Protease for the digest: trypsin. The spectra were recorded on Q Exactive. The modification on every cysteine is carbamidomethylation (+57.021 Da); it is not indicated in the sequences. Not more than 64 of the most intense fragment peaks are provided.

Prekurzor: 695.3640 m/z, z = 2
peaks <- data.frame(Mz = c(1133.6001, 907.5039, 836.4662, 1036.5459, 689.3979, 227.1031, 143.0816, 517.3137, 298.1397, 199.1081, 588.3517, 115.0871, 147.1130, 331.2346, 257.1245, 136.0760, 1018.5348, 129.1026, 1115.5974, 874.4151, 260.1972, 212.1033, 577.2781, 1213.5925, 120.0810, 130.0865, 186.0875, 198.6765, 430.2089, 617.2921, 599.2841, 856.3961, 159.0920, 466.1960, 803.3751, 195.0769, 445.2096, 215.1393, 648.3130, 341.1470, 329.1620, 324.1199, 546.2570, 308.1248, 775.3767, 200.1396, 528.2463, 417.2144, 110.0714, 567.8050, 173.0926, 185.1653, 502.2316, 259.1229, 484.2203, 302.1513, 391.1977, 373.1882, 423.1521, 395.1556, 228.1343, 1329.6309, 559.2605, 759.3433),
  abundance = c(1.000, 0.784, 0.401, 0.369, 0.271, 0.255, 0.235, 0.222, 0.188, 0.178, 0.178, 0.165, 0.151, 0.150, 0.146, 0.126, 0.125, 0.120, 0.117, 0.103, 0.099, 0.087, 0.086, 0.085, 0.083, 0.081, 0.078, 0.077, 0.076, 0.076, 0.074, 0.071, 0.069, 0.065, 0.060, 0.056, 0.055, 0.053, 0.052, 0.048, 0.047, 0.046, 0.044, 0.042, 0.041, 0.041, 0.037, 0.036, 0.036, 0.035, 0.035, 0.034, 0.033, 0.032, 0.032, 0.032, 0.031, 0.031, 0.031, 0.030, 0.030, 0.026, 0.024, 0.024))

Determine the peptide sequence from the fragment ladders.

For precursor m/z 695.3640 and charge 2+: neutral mass 1388.713 Da.

Beginning at water plus a proton (19.018), read the y ions from the C-terminus:
y1 147.1130: +128.0952 = K
y2 260.1972: +113.0842 = L/I
y3 331.2346: +71.0374 = A
y4 517.3137: +186.0791 = W
y5 588.3517: +71.0380 = A
y6 689.3979: +101.0462 = T
y7 836.4662: +147.0683 = F
y8 907.5039: +71.0377 = A
y9 1036.5459: +129.0420 = E
y10 1133.6001: +97.0542 = P
From the final y ion to the whole peptide (MH+): 256.12 = tentatively Q + Q

The b ions, taken from the N-terminus, build up from a proton (1.007):
b2 143.0816: +142.0743 = tentatively A + A
b3 257.1245: +114.0429 = N

The steps fix [142.0743]NPEAFTAWALK, where a mass stands for residues that they leave open. Leu and Ile weigh the same, so both are written L.

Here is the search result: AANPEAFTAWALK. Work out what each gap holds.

AA weighs 142.074, for the gap of 142.0743.
Calculated mass 1388.709 Da; observed 1388.713 Da.

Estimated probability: 0.99
Assigned peaks:
a2: 115.0871
F immonium: 120.0810
y1-H2O: 129.1026
y1-NH3: 130.0865
b2: 143.0816
y1: 147.1130
W immonium: 159.0920
internal-TA: 173.0926
internal-AN: 186.0875
internal-PE-CO: 199.1081
internal-NP: 212.1033
internal-PE: 227.1031
b3: 257.1245
y2: 260.1972
internal-PEA: 298.1397
internal-AWA: 329.1620
y3: 331.2346
internal-NPE: 341.1470
internal-AFTA: 391.1977
internal-TAWA: 430.2089
internal-PEAF: 445.2096
b5-NH3: 466.1960
y4: 517.3137
internal-PEAFT: 546.2570
y5: 588.3517
internal-PEAFTA: 617.2921
y6: 689.3979
y7: 836.4662
y8: 907.5039
y9-H2O: 1018.5348
y9: 1036.5459
y10-H2O: 1115.5974
y10: 1133.6001